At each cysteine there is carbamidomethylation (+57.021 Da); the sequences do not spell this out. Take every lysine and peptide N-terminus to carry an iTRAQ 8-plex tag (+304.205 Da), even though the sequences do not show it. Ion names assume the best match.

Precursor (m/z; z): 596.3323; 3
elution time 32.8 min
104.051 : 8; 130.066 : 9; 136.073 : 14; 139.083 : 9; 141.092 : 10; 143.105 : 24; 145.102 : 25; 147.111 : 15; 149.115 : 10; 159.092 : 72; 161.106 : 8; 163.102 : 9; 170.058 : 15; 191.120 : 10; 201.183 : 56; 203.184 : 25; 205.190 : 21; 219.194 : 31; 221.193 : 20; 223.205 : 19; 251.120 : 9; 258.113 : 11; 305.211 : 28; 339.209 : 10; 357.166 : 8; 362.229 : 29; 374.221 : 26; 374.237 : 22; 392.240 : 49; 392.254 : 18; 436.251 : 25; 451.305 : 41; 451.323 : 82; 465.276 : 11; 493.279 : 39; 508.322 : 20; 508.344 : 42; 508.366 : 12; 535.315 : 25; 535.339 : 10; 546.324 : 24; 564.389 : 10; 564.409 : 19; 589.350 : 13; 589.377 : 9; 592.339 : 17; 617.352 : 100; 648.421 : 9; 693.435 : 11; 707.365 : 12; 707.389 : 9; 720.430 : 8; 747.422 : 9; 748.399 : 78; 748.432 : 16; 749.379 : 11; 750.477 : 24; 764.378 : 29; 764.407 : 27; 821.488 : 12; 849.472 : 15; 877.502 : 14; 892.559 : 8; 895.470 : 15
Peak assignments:
- M immonium, 104.051
- b1, 392.240
- y1, 451.323
- b3, 546.324
- y2, 564.409
- b4, 617.352
- y3, 693.435
- b5, 748.399
- y4, 750.477
- y5, 821.488
- b6, 895.470
Suggested sequence: SPGAMFAAGEIK, confident, 99%
Monoisotopic mass: 1785.9909 Da
Source protein: Gelsolin-like domain-containing protein (SVIL, A0ABI7ZHG3)
Residues: 1078-1089
Organism: Felis catus
Precursor neutral mass: 1785.975 Da

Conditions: The sample originates from Felis catus. Conditions of this sample: time: 7 days post-infection. The sample was digested using trypsin. The mass spectrometer was TripleTOF 5600.